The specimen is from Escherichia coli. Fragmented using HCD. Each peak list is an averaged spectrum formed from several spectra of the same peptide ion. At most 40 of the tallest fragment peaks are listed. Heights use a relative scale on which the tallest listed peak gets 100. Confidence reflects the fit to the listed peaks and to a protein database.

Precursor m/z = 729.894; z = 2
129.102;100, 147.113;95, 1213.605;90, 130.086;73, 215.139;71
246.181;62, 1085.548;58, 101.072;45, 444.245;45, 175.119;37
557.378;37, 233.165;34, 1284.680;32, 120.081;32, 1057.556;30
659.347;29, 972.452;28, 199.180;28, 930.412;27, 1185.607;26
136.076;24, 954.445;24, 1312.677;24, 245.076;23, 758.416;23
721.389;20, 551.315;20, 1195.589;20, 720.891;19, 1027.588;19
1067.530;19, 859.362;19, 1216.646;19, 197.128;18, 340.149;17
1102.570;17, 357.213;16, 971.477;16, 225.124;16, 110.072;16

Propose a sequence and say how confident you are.
1) ELDEIRESLQVK	confident, 99%

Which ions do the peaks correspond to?
* 101.072 = imm(Q)
* 129.102 = y1-H2O
* 130.086 = y1-NH3
* 147.113 = y1
* 215.139 = a2
* 225.124 = b2-H2O
* 245.076 = internal-DE
* 246.181 = y2
* 340.149 = b3-H2O
* 357.213 = y3-NH3
* 551.315 = y9++
* 720.891 = precursor-H2O++
* 721.389 = precursor-H2O++ isotope
* 954.445 = b8-H2O
* 972.452 = b8
* 1057.556 = a9
* 1067.530 = b9-H2O
* 1085.548 = b9
* 1185.607 = a10
* 1195.589 = b10-H2O
* 1213.605 = b10
* 1216.646 = y10
* 1284.680 = a11
* 1312.677 = b11

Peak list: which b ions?
b8, b9, b10 and b11.